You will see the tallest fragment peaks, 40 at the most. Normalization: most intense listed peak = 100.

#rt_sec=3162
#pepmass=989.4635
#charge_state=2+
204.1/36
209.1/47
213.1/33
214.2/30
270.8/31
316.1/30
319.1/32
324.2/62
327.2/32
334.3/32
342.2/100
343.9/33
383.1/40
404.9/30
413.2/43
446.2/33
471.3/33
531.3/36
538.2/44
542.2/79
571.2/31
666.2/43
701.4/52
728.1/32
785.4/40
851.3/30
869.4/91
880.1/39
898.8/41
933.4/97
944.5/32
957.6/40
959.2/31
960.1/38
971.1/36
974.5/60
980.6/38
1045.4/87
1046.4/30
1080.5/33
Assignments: [(204.1, "y2 +GK"), (319.1, "y3 +D"), (666.2, "y6 +AEM(+15.99)"), (933.4, "y9 +PGI"), (1080.5, "y10 +F"), (342.2, "b3 +HGF"), (413.2, "b4 +A"), (542.2, "b5 +E"), (785.4, "b7 +WG"), (980.6, "precursor-H2O^2")]
Match: HGFAEWGLFPGIAEM(+15.99)DGK
Estimated confidence: almost certain
Chemical formula: C91H128N22O26S | Precursor mass error: +1.7 ppm | Explained intensity: 31% | Backbone bonds with an ion: 9 of 17 | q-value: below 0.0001 | Organism: Bacillus subtilis | Observed mass: 1976.912 Da | Order not fixed by the main ion series: H1-F3, W6-G7, P10-I12, A13-M15, G17-K18

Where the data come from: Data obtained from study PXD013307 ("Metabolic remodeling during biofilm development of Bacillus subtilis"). The analysed material came from Bacillus subtilis subsp. subtilis NCIB 3610 = ATCC 6051 = DSM 10. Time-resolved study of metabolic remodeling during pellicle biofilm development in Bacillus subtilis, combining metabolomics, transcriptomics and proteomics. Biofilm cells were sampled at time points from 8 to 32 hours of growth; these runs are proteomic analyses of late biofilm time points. Recorded for this sample: strain: NCIB 3610; material: pellicle biofilm cells; time: 32 h. The proteins had been digested by trypsin. Dissociation method: HCD. MS2 resolution: low (0.5 m/z tolerance).